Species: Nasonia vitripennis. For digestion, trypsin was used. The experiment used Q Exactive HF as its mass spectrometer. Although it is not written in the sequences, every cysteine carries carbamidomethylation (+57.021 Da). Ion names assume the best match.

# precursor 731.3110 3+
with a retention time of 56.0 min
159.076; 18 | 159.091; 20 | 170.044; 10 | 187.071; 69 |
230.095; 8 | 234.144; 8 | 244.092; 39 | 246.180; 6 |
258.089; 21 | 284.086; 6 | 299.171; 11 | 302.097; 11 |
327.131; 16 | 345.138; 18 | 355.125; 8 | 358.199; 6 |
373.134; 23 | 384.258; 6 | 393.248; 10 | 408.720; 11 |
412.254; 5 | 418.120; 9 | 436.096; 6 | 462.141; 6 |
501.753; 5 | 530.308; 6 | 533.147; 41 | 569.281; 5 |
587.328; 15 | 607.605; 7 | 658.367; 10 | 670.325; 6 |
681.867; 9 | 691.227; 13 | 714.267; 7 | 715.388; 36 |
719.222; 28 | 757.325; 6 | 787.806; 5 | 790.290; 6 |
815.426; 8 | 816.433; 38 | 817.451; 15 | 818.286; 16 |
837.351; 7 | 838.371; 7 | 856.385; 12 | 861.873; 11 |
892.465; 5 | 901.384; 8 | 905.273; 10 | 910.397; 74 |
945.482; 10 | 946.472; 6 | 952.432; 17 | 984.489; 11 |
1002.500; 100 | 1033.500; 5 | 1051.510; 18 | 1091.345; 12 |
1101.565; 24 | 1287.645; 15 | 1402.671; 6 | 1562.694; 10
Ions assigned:
y2 +VK	246.18
y3 +F	393.25
y4 +H	530.31
y5 +G	587.33
y6 +A	658.37
y7 +G	715.39
y7^2	358.20
y8 +T	816.43
y8^2	408.72
y9 +E	945.48
y10 +G	1002.50
y10^2	501.75
y11 +V	1101.57
y12 +W	1287.65
y13 +D	1402.67
y14 +C	1562.69
y15^2 +C	861.87
y16^2 +P	910.40
b2 +AD	187.07
b3 +G	244.09
b4 +E	373.13
b8	905.27
b9 +W	1091.35
y10-18	984.49
y16-18^2	901.38
b4-18	355.13
a2	159.08
a4	345.14
int. PC-28	230.10
int. PC	258.09
int. DGE-18	284.09
int. DGE	302.10
int. PCC	418.12
int. CCD	436.10
int. CDW	462.14
int. PCCD	533.15
int. PCCDW	719.22
imm. W	159.09
Match: ADGEPCCDWVGETGAGHFVK, probability 99%
Modified residues: only the fixed ones | Cleavages seen: 17 of 19 | Source protein: 6-phosphogluconate dehydrogenase, decarboxylating (100120510, A0A7M7GBH5) | Protein positions: 166-185 | Order not fixed by the main ion series: A1-D2, V19-K20